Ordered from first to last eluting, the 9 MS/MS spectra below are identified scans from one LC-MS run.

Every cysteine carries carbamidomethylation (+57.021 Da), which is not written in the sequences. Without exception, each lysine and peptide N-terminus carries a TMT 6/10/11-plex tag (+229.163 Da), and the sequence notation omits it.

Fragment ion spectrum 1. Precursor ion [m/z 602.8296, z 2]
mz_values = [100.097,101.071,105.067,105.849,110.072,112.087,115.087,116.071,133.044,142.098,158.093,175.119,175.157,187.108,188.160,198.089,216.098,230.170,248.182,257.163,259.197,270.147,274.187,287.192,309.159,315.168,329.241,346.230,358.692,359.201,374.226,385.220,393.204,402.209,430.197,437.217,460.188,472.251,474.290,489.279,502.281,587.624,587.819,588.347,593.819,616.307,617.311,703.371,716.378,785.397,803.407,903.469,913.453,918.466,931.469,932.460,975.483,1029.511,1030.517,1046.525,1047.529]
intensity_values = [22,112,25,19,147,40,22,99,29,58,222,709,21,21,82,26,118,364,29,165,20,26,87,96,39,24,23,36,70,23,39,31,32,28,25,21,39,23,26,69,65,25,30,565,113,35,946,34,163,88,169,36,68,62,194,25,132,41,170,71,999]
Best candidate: GSQDVSQVR, probability 0.99
Calculated mass: 1203.6411 Da
Bond coverage: 8 of 8
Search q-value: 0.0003
Source protein: Polymeric immunoglobulin receptor (PIGR, A0ABI7W8F2)
Protein positions: 567-575
Matched peaks: {"101.071": "Imm-Q", "112.087": "Imm-R-NH3", "158.093": "y1-NH3", "175.119": "y1", "187.108": "internal VS", "198.089": "internal SQ-H2O", "216.098": "internal SQ", "230.170": "tag ion", "257.163": "y2-NH3", "259.197": "a1", "274.187": "y2", "287.192": "b1", "315.168": "internal VSQ", "346.230": "a2", "374.226": "b2", "385.220": "y3-NH3", "472.251": "y4-NH3", "474.290": "a3", "489.279": "y4", "502.281": "b3", "588.347": "y5", "593.819": "p-H2O 2+", "617.311": "b4", "703.371": "y6", "716.378": "b5", "785.397": "b6-H2O", "803.407": "b6", "903.469": "a7", "913.453": "b7-H2O", "918.466": "y8", "931.469": "b7"}

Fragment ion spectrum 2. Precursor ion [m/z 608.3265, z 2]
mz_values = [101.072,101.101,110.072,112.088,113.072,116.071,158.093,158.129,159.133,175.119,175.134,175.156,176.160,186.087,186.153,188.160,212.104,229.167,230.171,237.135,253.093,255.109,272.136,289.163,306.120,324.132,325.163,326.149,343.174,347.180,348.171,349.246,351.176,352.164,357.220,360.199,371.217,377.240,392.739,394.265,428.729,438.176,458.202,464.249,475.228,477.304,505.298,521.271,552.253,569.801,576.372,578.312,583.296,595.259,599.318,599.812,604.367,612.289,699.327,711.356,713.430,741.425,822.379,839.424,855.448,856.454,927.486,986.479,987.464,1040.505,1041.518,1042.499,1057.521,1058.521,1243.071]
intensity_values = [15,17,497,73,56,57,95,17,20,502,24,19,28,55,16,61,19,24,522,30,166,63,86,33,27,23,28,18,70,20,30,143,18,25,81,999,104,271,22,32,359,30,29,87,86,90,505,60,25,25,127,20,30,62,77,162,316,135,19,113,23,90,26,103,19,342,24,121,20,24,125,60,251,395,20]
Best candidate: FQVHDANR, probability 0.99
Calculated mass: 1214.6359 Da
Bond coverage: 7 of 7
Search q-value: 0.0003
Source protein: Pregnancy zone protein-like (PZP, A0ABI7YCX2)
Protein positions: 1298-1305
Matched peaks: {"101.072": "Imm-Q", "110.072": "Imm-H", "112.088": "Imm-R-NH3", "158.093": "y1-NH3", "175.119": "y1", "186.087": "internal AN", "230.171": "tag ion", "237.135": "internal VH", "253.093": "internal HD", "272.136": "y2-NH3", "289.163": "y2", "324.132": "internal HDA", "343.174": "y3-NH3", "349.246": "a1", "352.164": "internal VHD", "360.199": "y3", "371.217": "b4 2+", "377.240": "b1", "428.729": "b5 2+", "438.176": "internal HDAN", "458.202": "y4-NH3", "464.249": "b6 2+", "475.228": "y4", "477.304": "a2", "505.298": "b2", "521.271": "b7 2+", "576.372": "a3", "595.259": "y5-NH3", "599.318": "p-H2O 2+", "599.812": "p-NH3 2+", "604.367": "b3", "612.289": "y5", "711.356": "y6", "713.430": "a4", "741.425": "b4", "856.454": "b5", "927.486": "b6"}

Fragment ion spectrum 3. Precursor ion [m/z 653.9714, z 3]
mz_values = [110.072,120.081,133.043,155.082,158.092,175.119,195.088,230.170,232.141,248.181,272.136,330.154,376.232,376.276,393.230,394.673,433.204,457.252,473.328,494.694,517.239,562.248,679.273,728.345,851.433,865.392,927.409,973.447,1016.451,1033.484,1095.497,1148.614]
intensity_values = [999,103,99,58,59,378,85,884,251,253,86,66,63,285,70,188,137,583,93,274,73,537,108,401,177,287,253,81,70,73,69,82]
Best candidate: DCGPPGNPAHGYFEGR, probability 0.90
Calculated mass: 1958.8896 Da
Bond coverage: 6 of 15
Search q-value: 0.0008
Source protein: Sushi domain-containing protein (C4BPB, A0ABI7W8D4)
Protein positions: 137-152
Matched peaks: {"110.072": "Imm-H", "120.081": "Imm-F", "133.043": "Imm-C(cam)", "155.082": "internal GP", "158.092": "y1-NH3", "175.119": "y1", "195.088": "internal HG", "230.170": "tag ion", "232.141": "y2", "433.204": "y7 2+", "517.239": "y9 2+", "562.248": "b3", "728.345": "y6", "865.392": "y7", "927.409": "b7", "1016.451": "y9-NH3", "1033.484": "y9", "1095.497": "b9"}

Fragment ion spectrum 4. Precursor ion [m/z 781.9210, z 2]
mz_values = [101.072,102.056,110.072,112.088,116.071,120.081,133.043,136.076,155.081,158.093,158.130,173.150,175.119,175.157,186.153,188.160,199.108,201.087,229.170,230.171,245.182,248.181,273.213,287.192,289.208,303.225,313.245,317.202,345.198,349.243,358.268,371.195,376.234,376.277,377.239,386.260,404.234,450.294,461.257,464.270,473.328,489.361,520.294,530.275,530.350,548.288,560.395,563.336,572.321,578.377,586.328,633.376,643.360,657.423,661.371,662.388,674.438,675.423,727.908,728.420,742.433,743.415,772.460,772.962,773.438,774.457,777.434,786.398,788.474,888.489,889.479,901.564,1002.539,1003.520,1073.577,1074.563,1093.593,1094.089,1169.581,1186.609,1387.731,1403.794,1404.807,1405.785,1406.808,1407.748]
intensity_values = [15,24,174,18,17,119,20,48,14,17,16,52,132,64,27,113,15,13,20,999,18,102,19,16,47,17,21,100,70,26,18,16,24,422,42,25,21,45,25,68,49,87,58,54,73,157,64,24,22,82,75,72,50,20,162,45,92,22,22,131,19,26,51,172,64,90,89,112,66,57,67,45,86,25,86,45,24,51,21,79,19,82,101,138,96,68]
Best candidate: FSVVDFNHNVR, probability 0.90
Calculated mass: 1561.8204 Da
Bond coverage: 5 of 10
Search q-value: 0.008
Source protein: Inter-alpha-trypsin inhibitor heavy chain 2 (ITIH2, A0ABI7Y5K4)
Protein positions: 346-356
Matched peaks: {"110.072": "Imm-H", "112.088": "Imm-R-NH3", "120.081": "Imm-F", "158.093": "y1-NH3", "175.119": "y1", "230.171": "tag ion", "349.243": "a1", "377.239": "b1", "464.270": "b2", "563.336": "b3", "777.434": "b5", "786.398": "y6", "1169.581": "y10-NH3", "1186.609": "y10"}
Likely also present: SSGSLLNNAIK, 2+, precursor 781.47. Ions: y1 376.277, b2 404.234, b3 461.257, y2 489.361, b4 548.288, y3 560.395, b5 661.371, y4 674.438, b6 774.457, y6 901.564, b8 1002.539, b9 1073.577

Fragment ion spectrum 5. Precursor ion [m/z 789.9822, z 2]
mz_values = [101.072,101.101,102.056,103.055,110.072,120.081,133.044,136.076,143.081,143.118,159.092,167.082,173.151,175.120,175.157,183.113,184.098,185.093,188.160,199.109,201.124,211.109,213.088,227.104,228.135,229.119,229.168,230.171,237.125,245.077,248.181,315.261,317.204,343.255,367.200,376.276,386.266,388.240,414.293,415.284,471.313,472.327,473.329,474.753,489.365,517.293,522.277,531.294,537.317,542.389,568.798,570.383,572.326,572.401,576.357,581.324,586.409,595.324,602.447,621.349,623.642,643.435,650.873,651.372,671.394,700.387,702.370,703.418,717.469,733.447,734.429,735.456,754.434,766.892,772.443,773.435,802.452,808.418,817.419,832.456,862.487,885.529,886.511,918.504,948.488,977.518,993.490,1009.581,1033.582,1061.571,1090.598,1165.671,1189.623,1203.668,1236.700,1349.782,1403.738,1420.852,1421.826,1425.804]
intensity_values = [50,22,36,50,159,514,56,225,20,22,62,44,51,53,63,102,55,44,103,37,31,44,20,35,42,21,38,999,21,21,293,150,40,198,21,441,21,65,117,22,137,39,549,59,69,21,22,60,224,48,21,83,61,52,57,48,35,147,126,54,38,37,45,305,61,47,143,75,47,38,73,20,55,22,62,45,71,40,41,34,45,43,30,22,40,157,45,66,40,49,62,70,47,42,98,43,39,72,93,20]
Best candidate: IAGVYEDLLK, probability 0.99
Calculated mass: 1577.9434 Da
Bond coverage: 9 of 9
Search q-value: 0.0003
Source protein: Albumin domain-containing protein (AFM, A0ABI7XFI2)
Protein positions: 373-382
Matched peaks: {"102.056": "Imm-E", "136.076": "Imm-Y", "228.135": "internal AGV", "230.171": "tag ion", "315.261": "a1", "343.255": "b1", "376.276": "y1", "414.293": "b2", "471.313": "b3", "472.327": "y2-NH3", "489.365": "y2", "542.389": "a4", "570.383": "b4", "602.447": "y3", "717.469": "y4", "733.447": "b5", "862.487": "b6", "977.518": "b7", "1009.581": "y6", "1090.598": "b8", "1165.671": "y8", "1236.700": "y9"}

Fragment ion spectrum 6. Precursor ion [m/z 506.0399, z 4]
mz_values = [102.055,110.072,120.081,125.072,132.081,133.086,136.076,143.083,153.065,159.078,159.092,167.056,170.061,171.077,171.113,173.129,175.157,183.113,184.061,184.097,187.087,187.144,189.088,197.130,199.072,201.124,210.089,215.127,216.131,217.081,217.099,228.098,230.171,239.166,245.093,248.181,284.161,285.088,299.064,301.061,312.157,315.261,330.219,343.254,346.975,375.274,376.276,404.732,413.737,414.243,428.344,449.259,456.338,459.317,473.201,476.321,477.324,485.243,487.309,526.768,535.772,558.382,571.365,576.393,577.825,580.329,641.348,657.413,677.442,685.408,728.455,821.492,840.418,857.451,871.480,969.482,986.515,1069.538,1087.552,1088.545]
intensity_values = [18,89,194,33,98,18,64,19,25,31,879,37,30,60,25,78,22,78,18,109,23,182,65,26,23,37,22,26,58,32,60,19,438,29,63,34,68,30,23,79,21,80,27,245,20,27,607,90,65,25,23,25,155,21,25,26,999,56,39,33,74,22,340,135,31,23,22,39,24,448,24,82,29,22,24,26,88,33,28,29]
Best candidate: LLDNWDTLGSTVTK, probability 0.99
Calculated mass: 2020.1247 Da
Bond coverage: 12 of 13
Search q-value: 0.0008
Source protein: Apolipoprotein A-I (APOA1, A0ABI7YH13)
Protein positions: 119-132
Matched peaks: {"159.092": "Imm-W", "171.077": "internal ST-H2O", "171.113": "internal LG", "173.129": "internal TV-CO", "183.113": "internal TV-H2O", "189.088": "internal ST", "199.072": "internal DT-H2O", "201.124": "internal TV", "217.081": "internal DT", "230.171": "tag ion", "239.166": "y2 2+", "315.261": "a1", "330.219": "y4-H2O 2+", "343.254": "b1", "376.276": "y1", "428.344": "a2", "456.338": "b2", "459.317": "y2-H2O", "477.324": "y2", "558.382": "y3-H2O", "571.365": "b3", "576.393": "y3", "657.413": "a4", "677.442": "y4", "685.408": "b4", "821.492": "y6", "871.480": "b5", "969.482": "b6-NH3", "986.515": "b6", "1087.552": "b7"}

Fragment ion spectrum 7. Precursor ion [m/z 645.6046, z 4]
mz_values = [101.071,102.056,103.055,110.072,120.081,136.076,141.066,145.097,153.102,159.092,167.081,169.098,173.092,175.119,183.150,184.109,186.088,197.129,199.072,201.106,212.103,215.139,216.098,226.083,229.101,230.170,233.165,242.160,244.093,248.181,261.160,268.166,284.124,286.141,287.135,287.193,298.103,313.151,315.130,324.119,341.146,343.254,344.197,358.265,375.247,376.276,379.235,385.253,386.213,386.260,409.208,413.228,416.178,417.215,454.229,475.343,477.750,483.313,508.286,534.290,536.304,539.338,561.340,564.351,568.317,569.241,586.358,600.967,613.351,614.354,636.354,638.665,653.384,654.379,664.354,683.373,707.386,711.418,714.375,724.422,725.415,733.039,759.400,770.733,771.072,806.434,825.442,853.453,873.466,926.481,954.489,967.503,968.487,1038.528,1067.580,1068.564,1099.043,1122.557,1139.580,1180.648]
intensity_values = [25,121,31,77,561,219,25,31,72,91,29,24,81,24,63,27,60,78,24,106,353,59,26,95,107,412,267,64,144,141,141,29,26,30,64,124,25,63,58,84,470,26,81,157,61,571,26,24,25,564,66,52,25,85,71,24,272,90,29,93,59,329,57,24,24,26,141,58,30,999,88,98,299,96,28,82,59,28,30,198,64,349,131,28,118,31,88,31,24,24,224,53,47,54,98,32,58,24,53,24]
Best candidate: GVPMPNELIFITANEANYK, probability 0.99
Calculated mass: 2578.3871 Da
Bond coverage: 17 of 18
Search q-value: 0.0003
Source protein: Alpha-2-macroglobulin (A2M, A0ABI7YCN6)
Protein positions: 365-383
Matched peaks: {"102.056": "Imm-E", "120.081": "Imm-F", "136.076": "Imm-Y", "145.097": "internal TA-CO", "173.092": "internal TA", "184.109": "internal PN-CO", "186.088": "internal AN", "197.129": "internal VP", "201.106": "internal PM-CO", "212.103": "internal PN", "215.139": "internal IT", "216.098": "internal NE-CO", "226.083": "internal NE-H2O", "229.101": "internal PM", "230.170": "tag ion", "233.165": "internal IF-CO", "244.093": "internal NE", "261.160": "internal IF", "287.135": "internal TAN", "287.193": "b1", "315.130": "internal ANE", "341.146": "internal PNE", "358.265": "a2", "376.276": "y1", "386.260": "b2", "416.178": "internal TANE", "454.229": "internal PNEL", "483.313": "b3", "539.338": "y2", "569.241": "internal PMPNE", "586.358": "a4", "614.354": "b4", "636.354": "y3-NH3", "653.384": "y3", "707.386": "y4-NH3", "711.418": "b5", "724.422": "y4", "825.442": "b6", "853.453": "y5", "926.481": "y14-NH3 2+", "954.489": "b7", "967.503": "y6", "1038.528": "y7", "1067.580": "b8", "1122.557": "y8-NH3", "1139.580": "y8", "1180.648": "b9"}

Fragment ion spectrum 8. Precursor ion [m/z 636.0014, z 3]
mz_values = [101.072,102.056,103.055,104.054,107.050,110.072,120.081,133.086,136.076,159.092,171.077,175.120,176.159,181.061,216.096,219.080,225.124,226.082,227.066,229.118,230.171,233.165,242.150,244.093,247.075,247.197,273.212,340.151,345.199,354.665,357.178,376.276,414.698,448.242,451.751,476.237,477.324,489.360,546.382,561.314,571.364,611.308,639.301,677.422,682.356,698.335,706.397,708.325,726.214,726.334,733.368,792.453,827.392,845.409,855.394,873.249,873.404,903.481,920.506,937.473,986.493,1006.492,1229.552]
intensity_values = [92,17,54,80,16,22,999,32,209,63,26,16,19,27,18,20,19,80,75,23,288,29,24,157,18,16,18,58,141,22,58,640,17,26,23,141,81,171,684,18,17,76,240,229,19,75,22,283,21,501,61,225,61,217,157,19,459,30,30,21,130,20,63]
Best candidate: DMYSFLQDMGLK, probability 0.99
Calculated mass: 1904.9782 Da
Bond coverage: 11 of 11
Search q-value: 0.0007
Matched peaks: {"101.072": "Imm-Q", "104.054": "Imm-M", "120.081": "Imm-F", "136.076": "Imm-Y", "216.096": "internal QD-CO", "219.080": "internal DM-CO", "230.171": "tag ion", "242.150": "internal LQ", "244.093": "internal QD", "247.075": "internal DM", "345.199": "b1", "357.178": "internal LQD", "376.276": "y1", "448.242": "a2", "451.751": "y6-H2O 2+", "476.237": "b2", "489.360": "y2", "546.382": "y3", "611.308": "a3", "639.301": "b3", "677.422": "y4", "698.335": "a4", "708.325": "b4-H2O", "726.334": "b4", "792.453": "y5", "845.409": "a5", "855.394": "b5-H2O", "873.404": "b5", "903.481": "y6-NH3", "920.506": "y6", "986.493": "b6"}

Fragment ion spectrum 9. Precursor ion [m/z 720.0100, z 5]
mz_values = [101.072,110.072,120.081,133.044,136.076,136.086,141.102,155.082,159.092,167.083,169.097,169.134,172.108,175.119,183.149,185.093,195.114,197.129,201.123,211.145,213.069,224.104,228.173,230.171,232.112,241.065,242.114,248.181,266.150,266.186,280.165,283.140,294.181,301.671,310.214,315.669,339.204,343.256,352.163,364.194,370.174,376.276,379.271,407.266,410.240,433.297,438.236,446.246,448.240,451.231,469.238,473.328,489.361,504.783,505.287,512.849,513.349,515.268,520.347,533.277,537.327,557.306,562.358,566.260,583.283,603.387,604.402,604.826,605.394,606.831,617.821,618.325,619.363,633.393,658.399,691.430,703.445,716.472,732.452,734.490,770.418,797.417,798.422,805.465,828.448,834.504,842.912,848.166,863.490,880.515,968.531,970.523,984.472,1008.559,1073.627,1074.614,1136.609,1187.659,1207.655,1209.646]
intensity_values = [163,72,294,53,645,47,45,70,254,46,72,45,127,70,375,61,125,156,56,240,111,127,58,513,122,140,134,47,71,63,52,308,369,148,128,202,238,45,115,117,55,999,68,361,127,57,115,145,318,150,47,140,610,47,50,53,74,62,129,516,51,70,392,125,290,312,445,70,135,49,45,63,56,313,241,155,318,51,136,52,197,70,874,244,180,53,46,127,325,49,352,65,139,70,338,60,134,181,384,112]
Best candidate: TDSPPAPIQAPPVILTLPGQSVNPLCVDIK, probability 0.90
Calculated mass: 3595.0101 Da
Bond coverage: 12 of 29
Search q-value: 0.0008
Source protein: Inter-alpha-trypsin inhibitor heavy chain 4 (ITIH4, A0ABI7XZM6)
Protein positions: 780-809
Matched peaks: {"101.072": "Imm-Q", "133.044": "Imm-C(cam)", "230.171": "tag ion", "266.150": "internal PPA", "283.140": "internal PGQ", "294.181": "y3-NH3 2+", "310.214": "internal PVI", "339.204": "internal PIQ", "370.174": "internal PGQS", "376.276": "y1", "407.266": "internal PPVI", "410.240": "internal APIQ", "446.246": "b2", "469.238": "internal PGQSV", "489.361": "y2", "505.287": "a3", "515.268": "b3-H2O", "520.347": "internal PPVIL", "533.277": "b3", "583.283": "internal PGQSVN", "798.422": "b6", "828.448": "y13 2+", "863.490": "y5", "1008.559": "b8", "1073.627": "y7", "1136.609": "b9", "1187.659": "y8", "1207.655": "b10"}

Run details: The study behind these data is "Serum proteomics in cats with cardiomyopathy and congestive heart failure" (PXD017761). The sample was sourced from Felis catus. The study looks for serum protein biomarkers of feline primary cardiomyopathy with congestive heart failure. Serum from cats with cardiomyopathy and congestive heart failure, cats with asymptomatic cardiomyopathy and healthy cats was compared by TMT-based quantitative proteomics. Each run is a TMT sixplex pool of five samples plus a pooled internal standard. The sample: material: serum. The sample was digested using trypsin. Recorded on Q Exactive.